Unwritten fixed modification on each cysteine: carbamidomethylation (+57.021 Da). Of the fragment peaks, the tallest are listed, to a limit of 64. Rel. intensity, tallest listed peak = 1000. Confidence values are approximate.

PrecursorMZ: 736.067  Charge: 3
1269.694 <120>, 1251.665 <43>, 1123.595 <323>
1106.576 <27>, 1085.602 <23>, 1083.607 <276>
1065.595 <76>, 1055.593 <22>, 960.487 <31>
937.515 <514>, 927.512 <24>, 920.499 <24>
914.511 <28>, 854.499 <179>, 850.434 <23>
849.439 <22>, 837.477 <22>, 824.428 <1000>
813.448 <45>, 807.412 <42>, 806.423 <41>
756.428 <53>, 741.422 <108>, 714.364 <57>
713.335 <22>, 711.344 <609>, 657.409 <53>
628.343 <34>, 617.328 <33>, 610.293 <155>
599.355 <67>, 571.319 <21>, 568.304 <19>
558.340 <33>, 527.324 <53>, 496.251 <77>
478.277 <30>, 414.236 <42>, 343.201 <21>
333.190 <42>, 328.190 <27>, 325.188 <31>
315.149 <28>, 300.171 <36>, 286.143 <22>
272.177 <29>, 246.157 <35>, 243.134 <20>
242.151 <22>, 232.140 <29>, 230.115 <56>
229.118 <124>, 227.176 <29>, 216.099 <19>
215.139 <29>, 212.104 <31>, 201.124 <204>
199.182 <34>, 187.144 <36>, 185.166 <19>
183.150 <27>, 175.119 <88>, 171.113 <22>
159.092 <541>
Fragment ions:
ion	m/z
imm(W)	159.092
int GI	171.113
y1	175.119
int LT-CO	187.144
int IL-CO	199.182
a2	201.124
int TQ-H2O	212.104
int LT	215.139
int TN	216.099
int IL	227.176
b2	229.118
int TQ	230.115
y2	246.157
int WL-CO	272.177
int WL	300.171
b3	328.190
y3	333.190
int VKD	343.201
int KDGI	414.236
b9 2+	478.277
y4	496.251
b5	571.319
y5	610.293
y10-H2O 2+	617.328
y6	711.344
b7	741.422
y7-H2O	806.423
y7-NH3	807.412
y7	824.428
b8-NH3	837.477
b8	854.499
y8-NH3	920.499
y8	937.515
b10-H2O	1065.595
b10	1083.607
y9-NH3	1106.576
y9	1123.595
y10	1251.665
b11	1269.694
ID: DIVKDGILTQWLLTNYSAR
Confidence in the match: 0.99
Other contenders: none found
PTMs: none
Elemental formula: C100H160N26O30
Monoisotopic mass: 2205.1794 Da
Explained intensity: 86%
Cleavages seen: 15 of 18
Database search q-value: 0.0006
Residues whose order the peaks leave open: D1-I2, K4-D5, G6-I7

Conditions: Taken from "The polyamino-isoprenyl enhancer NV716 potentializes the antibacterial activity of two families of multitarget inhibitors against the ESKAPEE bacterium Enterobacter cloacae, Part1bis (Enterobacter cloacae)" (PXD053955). The biological material was derived from Enterobacter cloacae. Experimental condition: strain: ATCC 23355; material: cell lysate; extract: streptavidin enrichment of click-labelled proteins. Proteins were digested with trypsin. Mass spectrometer: Q Exactive Plus. Fragment peaks have been charge-reduced to 1+ wherever their charge could be determined.